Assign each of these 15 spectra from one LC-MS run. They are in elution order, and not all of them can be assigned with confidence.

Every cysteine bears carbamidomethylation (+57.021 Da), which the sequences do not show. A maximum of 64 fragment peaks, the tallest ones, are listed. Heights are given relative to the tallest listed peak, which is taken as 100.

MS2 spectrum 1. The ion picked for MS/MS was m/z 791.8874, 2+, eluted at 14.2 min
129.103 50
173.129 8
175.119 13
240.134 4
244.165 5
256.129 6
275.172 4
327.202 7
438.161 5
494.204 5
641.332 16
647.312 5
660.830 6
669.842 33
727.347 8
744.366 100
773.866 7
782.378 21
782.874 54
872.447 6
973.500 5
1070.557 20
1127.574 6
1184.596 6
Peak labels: y1 175.119; int. GPT 256.129; int. PTK 327.202; b5-NH3 438.161; b6-H2O 494.204; y13++ 641.332; y6 647.312; y14-H2O++ 660.830; y14++ 669.842; y15++ 727.347; y7 744.366; p-H2O++ 782.378; p-NH3++ 782.874; y8 872.447; y9 973.500; y10 1070.557; y11 1127.574; y12 1184.596
Top candidate: QDGPGGPTKPGTQGER as its M+1 isotope (confident)
PTMs: none
Formula: C64H104N22O25
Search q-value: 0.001
Source protein: 40S ribosomal protein S26 (DPMN_188718, A0A9D4IAB1)
Protein positions: 106-121
Protein's organism: Dreissena polymorpha
Stretches of unproven order: G11-E15

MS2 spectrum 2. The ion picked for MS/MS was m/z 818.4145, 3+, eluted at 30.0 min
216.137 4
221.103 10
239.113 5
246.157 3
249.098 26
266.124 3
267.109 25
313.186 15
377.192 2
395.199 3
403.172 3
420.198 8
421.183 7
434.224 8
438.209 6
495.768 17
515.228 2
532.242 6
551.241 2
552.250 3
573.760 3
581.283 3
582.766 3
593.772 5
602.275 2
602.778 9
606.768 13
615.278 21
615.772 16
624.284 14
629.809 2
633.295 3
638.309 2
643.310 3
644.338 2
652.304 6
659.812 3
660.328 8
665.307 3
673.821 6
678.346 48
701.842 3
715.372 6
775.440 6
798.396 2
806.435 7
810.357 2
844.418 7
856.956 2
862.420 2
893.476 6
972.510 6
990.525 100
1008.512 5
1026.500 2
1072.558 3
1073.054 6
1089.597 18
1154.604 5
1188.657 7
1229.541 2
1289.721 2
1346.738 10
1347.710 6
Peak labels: int. SK 216.137; a2 239.113; b2-H2O 249.098; b2 267.109; int. PSK 313.186; b3-H2O 420.198; b3-NH3 421.183; y4 434.224; b3 438.209; y9++ 495.768; int. PFSAE 532.242; b4-H2O 551.241; b10-H2O++ 573.760; y5 581.283; b10++ 582.766; b11-H2O++ 624.284; b11++ 633.295; int. PSKPFS 644.338; y6-H2O 660.328; b12-H2O++ 673.821; y6 678.346; y7 806.435; y16++ 856.956; y8 893.476; y9-H2O 972.510; y9 990.525; y19++ 1008.512; y10-NH3 1072.558; y10 1089.597; y11 1188.657; y12 1289.721; y13 1346.738
Top candidate: EHK[Carbamyl]MATHTQGTVVPSKPFSAEK (probable)
PTMs: carbamylation on K3
Formula: C106H169N31O34S
Mass error: +1.9 ppm
Source protein: Annexin (DPMN_098065, A0A9D4R6A9)
Protein positions: 7-28
Protein's organism: Dreissena polymorpha
Stretches of unproven order: E1-H2, M4-T6, H7-Q9, S19-K22

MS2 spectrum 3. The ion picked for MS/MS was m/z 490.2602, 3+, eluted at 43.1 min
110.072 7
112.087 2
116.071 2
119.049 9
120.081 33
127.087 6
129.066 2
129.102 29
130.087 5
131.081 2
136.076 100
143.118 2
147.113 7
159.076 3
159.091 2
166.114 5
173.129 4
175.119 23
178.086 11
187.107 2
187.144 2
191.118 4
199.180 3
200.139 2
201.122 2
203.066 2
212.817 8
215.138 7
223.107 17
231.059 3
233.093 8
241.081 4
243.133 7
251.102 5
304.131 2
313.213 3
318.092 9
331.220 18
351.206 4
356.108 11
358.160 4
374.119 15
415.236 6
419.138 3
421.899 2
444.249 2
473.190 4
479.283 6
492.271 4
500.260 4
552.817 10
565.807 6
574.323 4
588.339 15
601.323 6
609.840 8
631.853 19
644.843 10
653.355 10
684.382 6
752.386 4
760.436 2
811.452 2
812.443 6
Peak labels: Imm-R-NH3 112.087; Imm-F 120.081; int. SA-CO 131.081; Imm-Y 136.076; int. SA 159.076; y2++ 166.114; y1 175.119; a2 223.107; b2-H2O 233.093; b2 251.102; b3-H2O 304.131; y2-H2O 313.213; y2 331.220; y6++ 351.206; y7++ 415.236; y8-NH3++ 492.271; y4-NH3 500.260; y9-NH3++ 565.807; y9++ 574.323; y10-NH3++ 601.323; y10++ 609.840; y11-NH3++ 644.843; y11++ 653.355; y6-NH3 684.382; y7-H2O 811.452; y7-NH3 812.443
Top candidate: YSAFK[Carbamyl]QAIADRR (likely)

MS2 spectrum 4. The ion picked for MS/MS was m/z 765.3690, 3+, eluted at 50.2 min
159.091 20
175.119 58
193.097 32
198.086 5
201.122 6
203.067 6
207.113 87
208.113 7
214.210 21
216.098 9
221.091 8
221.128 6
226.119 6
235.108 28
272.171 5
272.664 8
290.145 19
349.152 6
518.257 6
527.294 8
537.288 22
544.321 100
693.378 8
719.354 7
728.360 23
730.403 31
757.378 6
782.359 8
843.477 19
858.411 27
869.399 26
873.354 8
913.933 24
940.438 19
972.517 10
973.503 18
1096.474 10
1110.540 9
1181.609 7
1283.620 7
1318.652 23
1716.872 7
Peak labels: Imm-W 159.091; y1 175.119; int. NT-H2O 198.086; a2 207.113; a2 13C 208.113; int. NT 216.098; int. QP 226.119; b2 235.108; y5++ 272.664; b3 349.152; y5-NH3 527.294; y5 544.321; y12-H2O++ 719.354; y12++ 728.360; y6 730.403; b13++ 782.359; y7 843.477; y14++ 858.411; y15-NH3++ 913.933; y8 972.517; y11 1318.652
Top candidate: SFNTQPYHSCVELWPSGKR as its M+1 isotope (confident)
PTMs: only the fixed ones
Formula: C102H149N29O30S
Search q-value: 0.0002
Source protein: Protein DD3-3 (DPMN_035789, A0A9D4MAC3)
Protein positions: 356-374
Protein's organism: Dreissena polymorpha
Stretches of unproven order: S1-F2, T4-Q5, P6-Y7, S9-V11, P15-K18

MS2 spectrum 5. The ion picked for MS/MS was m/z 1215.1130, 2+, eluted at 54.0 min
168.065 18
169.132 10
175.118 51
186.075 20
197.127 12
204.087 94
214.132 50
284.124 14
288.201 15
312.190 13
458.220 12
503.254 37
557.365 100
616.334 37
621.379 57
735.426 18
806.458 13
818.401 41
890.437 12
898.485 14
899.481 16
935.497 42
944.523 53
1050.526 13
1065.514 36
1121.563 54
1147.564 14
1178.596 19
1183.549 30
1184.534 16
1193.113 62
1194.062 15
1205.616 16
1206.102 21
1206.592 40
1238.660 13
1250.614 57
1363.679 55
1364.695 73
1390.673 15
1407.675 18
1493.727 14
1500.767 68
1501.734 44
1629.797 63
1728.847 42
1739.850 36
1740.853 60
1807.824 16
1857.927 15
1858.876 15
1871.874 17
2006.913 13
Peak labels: y1 175.118; b2-H2O 197.127; y2 288.201; b4 458.220; y5 621.379; y6 735.426; y7 806.458; y8 935.497; y9 1050.526; b9 1065.514; y10 1121.563; b10 1178.596; p-H2O++ 1205.616; p-NH3++ 1206.102; y11 1250.614; y12 1363.679; b13 1493.727; y13 1500.767; y14 1629.797; y15 1728.847; b16 1807.824; y16 1857.927
Top candidate: LTENLEVEHLEADEANPHVLR as its M+1 isotope (confident)
PTMs: none
Formula: C104H166N30O37
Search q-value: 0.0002
Source protein: B30.2/SPRY domain-containing protein (DPMN_094977, A0A9D4R3C2)
Protein positions: 347-367
Protein's organism: Dreissena polymorpha
Stretches of unproven order: L1-N4, P17-V19

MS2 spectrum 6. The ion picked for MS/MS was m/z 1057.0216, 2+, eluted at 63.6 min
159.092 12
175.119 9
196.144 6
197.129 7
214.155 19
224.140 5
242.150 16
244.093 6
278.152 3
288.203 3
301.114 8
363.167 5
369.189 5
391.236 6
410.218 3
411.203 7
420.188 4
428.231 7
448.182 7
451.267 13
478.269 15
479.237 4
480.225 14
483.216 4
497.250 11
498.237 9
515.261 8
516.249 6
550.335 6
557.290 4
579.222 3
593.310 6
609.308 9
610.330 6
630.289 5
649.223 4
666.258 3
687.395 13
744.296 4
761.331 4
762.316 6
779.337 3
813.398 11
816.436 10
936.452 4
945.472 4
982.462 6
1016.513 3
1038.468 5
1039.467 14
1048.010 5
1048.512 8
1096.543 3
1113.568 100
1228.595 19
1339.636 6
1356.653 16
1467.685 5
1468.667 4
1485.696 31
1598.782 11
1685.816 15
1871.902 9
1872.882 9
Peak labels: Imm-W 159.092; y1 175.119; a2 214.155; b2-H2O 224.140; b2 242.150; int. QD 244.093; y2 288.203; b3-H2O 410.218; b3-NH3 411.203; b3 428.231; y3 451.267; b4-H2O 497.250; b4-NH3 498.237; b4 515.261; int. WSIE 516.249; y4 550.335; y9++ 557.290; b5-H2O 610.330; y5 687.395; y6 816.436; y15++ 936.452; y7 945.472; b8-H2O 982.462; y8 1016.513; p-H2O++ 1048.010; p-NH3++ 1048.512; y9-NH3 1096.543; y9 1113.568; y10 1228.595; y11-NH3 1339.636; y11 1356.653; y12-H2O 1467.685; y12-NH3 1468.667; y12 1485.696; y13 1598.782; y14 1685.816; y15 1871.902
Top candidate: QIWSIEQDPAEEHVYIR (likely)

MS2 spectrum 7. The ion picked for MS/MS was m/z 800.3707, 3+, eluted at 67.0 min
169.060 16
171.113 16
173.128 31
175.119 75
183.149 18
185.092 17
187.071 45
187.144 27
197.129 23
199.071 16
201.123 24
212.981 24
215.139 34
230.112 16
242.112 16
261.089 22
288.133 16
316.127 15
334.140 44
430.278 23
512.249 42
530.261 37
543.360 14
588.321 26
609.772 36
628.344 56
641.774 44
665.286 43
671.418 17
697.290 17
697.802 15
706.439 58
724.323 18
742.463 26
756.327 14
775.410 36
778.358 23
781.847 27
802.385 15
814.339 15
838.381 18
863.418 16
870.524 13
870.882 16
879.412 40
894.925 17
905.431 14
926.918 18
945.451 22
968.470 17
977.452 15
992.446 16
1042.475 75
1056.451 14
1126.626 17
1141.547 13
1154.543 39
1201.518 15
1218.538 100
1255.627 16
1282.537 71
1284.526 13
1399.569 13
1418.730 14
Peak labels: y1 175.119; y9++ 512.249; y6 628.344; y7 775.410; b7-H2O 838.381; y8-NH3 905.431
Top candidate: NDLWNNVVMSGGSTM[Oxidation]FPGIADR as its M+2 isotope (unlikely); else NDLWNNVVM[Oxidation]SGGSTMFPGIADR as its M+2 isotope (unlikely)
The peaks do not settle the modification site.

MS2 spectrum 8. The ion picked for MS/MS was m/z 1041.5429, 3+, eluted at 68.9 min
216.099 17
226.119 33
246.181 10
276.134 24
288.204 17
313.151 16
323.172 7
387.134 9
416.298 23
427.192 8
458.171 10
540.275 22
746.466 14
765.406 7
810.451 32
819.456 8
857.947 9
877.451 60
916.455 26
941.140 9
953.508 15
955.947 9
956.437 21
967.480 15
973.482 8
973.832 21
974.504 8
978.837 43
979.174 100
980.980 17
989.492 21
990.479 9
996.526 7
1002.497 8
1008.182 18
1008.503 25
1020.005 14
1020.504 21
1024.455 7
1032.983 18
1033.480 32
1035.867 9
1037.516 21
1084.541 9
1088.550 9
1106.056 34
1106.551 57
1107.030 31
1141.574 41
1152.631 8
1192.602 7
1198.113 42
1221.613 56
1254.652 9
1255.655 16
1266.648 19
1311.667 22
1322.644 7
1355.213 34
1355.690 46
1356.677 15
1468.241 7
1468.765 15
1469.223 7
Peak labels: int. SPQ 313.151; int. PQSN 427.192; int. PQSNI 540.275; b15-H2O++ 819.456; y15++ 916.455; y8 953.508; y25+++ 978.837; y25+++ 13C 979.174; y16++ 980.980; y17++ 1037.516; y9 1084.541; y18++ 1106.056; y18++ 13C 1106.551; y19++ 1141.574; y20++ 1198.113; y10 1221.613; y21++ 1254.652; y22++ 1311.667; y23++ 1355.213
Top candidate: VSPQSNILAHLEPIREDHMSYISQLSR as its M+2 isotope (likely); else VSPQSN[Deamidated]ILAHLEPIREDHMSYISQLSR as its M+1 isotope (unlikely)
Deamidation and a 13C precursor both add about 1 Da.
Source protein: CYRIA/CYRIB Rac1 binding domain-containing protein (DPMN_115329, A0A9D4KLQ9)
Protein positions: 598-624
Protein's organism: Dreissena polymorpha

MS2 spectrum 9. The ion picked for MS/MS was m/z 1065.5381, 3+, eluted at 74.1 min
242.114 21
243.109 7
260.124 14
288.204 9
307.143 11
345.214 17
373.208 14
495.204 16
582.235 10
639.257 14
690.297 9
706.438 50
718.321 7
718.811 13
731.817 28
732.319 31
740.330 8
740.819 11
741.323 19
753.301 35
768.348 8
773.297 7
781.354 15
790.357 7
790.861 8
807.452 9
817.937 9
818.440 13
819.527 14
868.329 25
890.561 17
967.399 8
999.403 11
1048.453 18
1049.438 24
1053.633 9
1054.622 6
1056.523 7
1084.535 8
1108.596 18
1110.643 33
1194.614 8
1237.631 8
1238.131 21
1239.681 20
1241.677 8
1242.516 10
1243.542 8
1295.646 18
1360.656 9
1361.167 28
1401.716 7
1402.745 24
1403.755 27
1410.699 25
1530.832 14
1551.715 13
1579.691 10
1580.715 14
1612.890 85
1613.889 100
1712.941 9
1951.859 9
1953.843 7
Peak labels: y23-H2O++ 1238.131; b26-H2O++ 1401.716; b26++ 1410.699; y14 1530.832
Top candidate: ISNQN[Deamidated]GSLNVGVSTYEPQKGDRVVFELVSG (unlikely)

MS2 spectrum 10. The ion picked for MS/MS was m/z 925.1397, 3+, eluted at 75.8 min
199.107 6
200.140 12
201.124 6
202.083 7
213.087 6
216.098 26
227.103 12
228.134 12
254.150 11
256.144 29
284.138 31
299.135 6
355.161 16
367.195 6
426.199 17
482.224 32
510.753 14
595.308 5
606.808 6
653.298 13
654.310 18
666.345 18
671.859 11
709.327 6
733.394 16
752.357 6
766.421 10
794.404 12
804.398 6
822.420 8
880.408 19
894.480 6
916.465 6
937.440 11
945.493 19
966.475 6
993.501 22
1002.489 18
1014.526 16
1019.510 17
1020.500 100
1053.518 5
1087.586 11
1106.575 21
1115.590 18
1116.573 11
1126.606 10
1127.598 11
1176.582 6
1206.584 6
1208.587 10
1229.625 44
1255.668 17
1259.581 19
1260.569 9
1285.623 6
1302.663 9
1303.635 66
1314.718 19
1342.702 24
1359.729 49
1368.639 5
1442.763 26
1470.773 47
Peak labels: int. PE-CO 199.107; int. LN-CO 200.140; int. PD 213.087; b2 216.098; int. PE 227.103; int. LN 228.134; int. PW-CO 256.144; int. PW 284.138; b3-H2O 299.135; int. PEQ 355.161; y3 367.195; int. PEQA 426.199; y4 482.224; y9++ 510.753; y5 595.308; b11-NH3++ 606.808; int. PEQAIN[Deamidated] 654.310; y6 666.345; b12++ 671.859; int. PWPEQA 709.327; b6 733.394; y7 794.404; b9 1002.489; y9 1020.500; a10 1087.586; b10 1115.590; y10 1206.584; b11 1229.625; y11-H2O 1285.623; y11 1303.635; a12 1314.718; b12 1342.702; b13 1470.773
Top candidate: SQTFIRPDGLNLQPWPEQAIN[Deamidated]GYK (confident)
PTMs: deamidation on N21
Formula: C126H189N33O38
Mass error: +3.7 ppm
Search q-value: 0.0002
Source protein: Amine oxidase domain-containing protein (DPMN_036976, A0A9D4MCL2)
Protein positions: 260-283
Protein's organism: Dreissena polymorpha
Stretches of unproven order: S1-Q2, T3-R6, P7-G9, P16-E17, G22-K24

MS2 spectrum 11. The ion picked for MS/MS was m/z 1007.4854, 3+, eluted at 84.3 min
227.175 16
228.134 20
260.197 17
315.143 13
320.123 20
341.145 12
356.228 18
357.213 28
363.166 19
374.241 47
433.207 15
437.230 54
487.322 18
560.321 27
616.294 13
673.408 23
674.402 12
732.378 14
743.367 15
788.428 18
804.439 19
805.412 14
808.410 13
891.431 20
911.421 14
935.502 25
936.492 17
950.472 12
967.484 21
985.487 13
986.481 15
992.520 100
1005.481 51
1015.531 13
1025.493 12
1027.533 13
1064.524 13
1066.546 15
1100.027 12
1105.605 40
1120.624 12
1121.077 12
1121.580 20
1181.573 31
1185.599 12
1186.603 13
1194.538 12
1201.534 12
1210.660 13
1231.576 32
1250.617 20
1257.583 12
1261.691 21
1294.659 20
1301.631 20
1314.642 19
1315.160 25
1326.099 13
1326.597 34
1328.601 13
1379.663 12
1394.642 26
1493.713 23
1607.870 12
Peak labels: y2 260.197; y3-H2O 356.228; y3-NH3 357.213; a3 363.166; y3 374.241; y4 487.322; p-CH4SO+++ 985.487; y18++ 1064.524; y10 1120.624; y19++ 1121.077; y19++ 13C 1121.580; y20++ 1185.599; y22++ 1314.642
Top candidate: DM[Oxidation]KEEELTEEMRDVFAQYGTIINIK as its M+2 isotope (probable)
PTMs: oxidation on M2
Formula: C130H208N32O46S2
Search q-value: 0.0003
Source protein: RRM domain-containing protein (DPMN_128758, A0A9D4H026)
Protein positions: 117-141
Protein's organism: Dreissena polymorpha
Stretches of unproven order: D1-K3, T8-F15, A16-I21, I24-K25

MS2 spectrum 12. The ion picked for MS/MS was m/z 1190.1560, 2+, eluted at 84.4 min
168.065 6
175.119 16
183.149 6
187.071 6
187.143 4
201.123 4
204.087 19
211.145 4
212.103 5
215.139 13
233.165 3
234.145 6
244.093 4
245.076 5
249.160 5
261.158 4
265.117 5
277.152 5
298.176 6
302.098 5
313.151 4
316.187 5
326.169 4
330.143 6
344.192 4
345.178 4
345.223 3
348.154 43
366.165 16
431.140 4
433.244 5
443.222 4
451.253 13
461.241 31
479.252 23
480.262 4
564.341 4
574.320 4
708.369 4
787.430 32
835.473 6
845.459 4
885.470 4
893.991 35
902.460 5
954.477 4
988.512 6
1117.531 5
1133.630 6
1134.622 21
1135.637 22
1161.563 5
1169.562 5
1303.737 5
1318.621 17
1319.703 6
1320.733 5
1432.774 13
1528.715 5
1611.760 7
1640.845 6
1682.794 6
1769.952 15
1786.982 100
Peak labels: int. IP-CO 183.149; int. TL-CO 187.143; int. TV 201.123; int. IP 211.145; int. TL 215.139; int. NE 244.093; b2 265.117; int. TTL-H2O 298.176; int. TTL 316.187; b3-H2O 348.154; b3 366.165; a4 451.253; b4-H2O 461.241; b4 479.252; b5-H2O 574.320; y13-NH3++ 708.369; y7 835.473; y16++ 845.459; y17-NH3++ 885.470; y17++ 893.991; y10 1133.630; y12 1303.737; y13 1432.774; y17-NH3 1769.952; y17 1786.982
Top candidate: YTTLIPGTVEAVNALKNEFGLK as its M+1 isotope (probable)
PTMs: none
Formula: C109H176N26O33
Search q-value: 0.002
Source protein: Phosphonoacetaldehyde hydrolase (DPMN_185244, A0A9D4I862)
Protein positions: 110-131
Protein's organism: Dreissena polymorpha
Stretches of unproven order: Y1-T2, G7-V9, A11-V12, N13-L15, K16-K22

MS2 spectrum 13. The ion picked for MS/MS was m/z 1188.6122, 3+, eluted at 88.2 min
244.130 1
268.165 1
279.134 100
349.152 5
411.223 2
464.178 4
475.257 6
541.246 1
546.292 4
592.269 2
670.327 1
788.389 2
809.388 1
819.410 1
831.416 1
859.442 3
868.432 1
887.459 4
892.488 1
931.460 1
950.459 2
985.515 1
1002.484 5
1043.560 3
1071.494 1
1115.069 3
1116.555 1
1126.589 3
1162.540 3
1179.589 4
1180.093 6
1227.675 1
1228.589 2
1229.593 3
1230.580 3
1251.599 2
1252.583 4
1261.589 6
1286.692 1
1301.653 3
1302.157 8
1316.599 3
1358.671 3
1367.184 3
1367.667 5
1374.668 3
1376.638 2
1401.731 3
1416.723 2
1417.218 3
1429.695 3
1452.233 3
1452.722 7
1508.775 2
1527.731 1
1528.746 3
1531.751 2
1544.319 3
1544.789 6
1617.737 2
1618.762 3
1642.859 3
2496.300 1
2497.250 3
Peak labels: int. DK 244.130; int. APV 268.165; y2 279.134; b3 349.152; int. PVVD 411.223; b4 464.178; y4 475.257; y5 546.292; b5 592.269; int. PVVDCV 670.327; b7 788.389; b14++ 809.388; b8 887.459; y16-NH3++ 892.488; b9 1002.484; b20++ 1115.069; b10 1162.540; b21++ 1179.589; b21++ 13C 1180.093; b11 1261.589; b23++ 1301.653; b23++ 13C 1302.157; b24-NH3++ 1358.671; b24++ 1367.184; b12 1374.668; b25++ 1416.723; b25++ 13C 1417.218; b26++ 1452.233; b26++ 13C 1452.722; b27++ 1508.775; b14 1617.737
Top candidate: NAYDKPVVDCVIQDSGVLVREPFMVALAPVPY as its M+2 isotope (confident)
PTMs: only the fixed ones
Formula: C162H253N39O47S2
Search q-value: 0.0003
Source protein: Peptidyl-prolyl cis-trans isomerase (DPMN_174278, A0A9D4E601)
Protein positions: 170-201
Protein's organism: Dreissena polymorpha
Stretches of unproven order: N1-Y3, P6-V7, Q13-D14, S15-R20, P22-F23, P29-V30, P31-Y32

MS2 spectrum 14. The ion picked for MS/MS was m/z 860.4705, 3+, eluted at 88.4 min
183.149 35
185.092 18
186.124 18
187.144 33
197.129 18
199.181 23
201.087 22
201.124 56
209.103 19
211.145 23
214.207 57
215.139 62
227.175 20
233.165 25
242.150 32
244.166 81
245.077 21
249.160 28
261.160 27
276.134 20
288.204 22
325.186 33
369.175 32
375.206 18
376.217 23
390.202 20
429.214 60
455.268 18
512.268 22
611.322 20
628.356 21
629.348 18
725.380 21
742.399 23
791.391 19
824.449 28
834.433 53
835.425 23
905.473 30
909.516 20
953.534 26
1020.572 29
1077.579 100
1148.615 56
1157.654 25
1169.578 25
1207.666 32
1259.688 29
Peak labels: y2 244.166; int. AGPV 325.186; b4-H2O 369.175; y3 375.206; int. ELF 390.202; int. LWE 429.214; y4 512.268; y5 611.322; y6 725.380; y7 824.449; y9 1020.572; y10 1077.579; y11 1148.615
Top candidate: VAESILWELFLQAGPVVNVHMPK as its M+2 isotope (probable)
PTMs: none
Formula: C121H189N29O31S
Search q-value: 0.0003
Source protein: Splicing factor 3B subunit 4 (DPMN_129221, A0A9D4H2C2)
Protein positions: 24-46
Protein's organism: Dreissena polymorpha
Stretches of unproven order: V1-Q12, P15-V16, P22-K23

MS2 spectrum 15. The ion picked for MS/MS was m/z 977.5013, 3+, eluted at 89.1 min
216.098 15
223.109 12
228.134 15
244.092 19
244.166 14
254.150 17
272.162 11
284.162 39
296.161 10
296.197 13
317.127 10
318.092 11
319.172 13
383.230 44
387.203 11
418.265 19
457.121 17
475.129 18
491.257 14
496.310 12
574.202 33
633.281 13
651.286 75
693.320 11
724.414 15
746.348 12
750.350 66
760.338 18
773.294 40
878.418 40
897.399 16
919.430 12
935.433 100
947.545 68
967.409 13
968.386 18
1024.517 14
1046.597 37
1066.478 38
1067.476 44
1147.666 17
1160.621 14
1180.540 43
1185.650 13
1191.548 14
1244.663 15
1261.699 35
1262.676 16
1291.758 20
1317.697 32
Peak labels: a3 244.166; b3-H2O 254.150; b3 272.162; y4 418.265; b7 746.348; y9 947.545; y10 1046.597; y11 1147.666; y12-NH3 1244.663; y12 1261.699
Top candidate: SAICSQVFANLADQYNTVTTDVLTAVK as its M+1 isotope (probable)
PTMs: only the fixed ones
Formula: C127H205N33O44S
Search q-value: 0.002
Source protein: Conserved oligomeric Golgi complex subunit 2 (DPMN_093199, A0A9D4R0N9)
Protein positions: 647-673
Protein's organism: Dreissena polymorpha
Stretches of unproven order: S1-I3, C4-V7, F8-Y15, T19-L23, T24-K27

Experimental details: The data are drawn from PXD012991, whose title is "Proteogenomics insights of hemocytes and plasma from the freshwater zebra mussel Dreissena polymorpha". The sample was sourced from Dreissena polymorpha. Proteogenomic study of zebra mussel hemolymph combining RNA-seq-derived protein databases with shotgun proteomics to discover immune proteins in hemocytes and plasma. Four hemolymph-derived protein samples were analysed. Protease for the digest: trypsin. Instrument of acquisition: Q Exactive.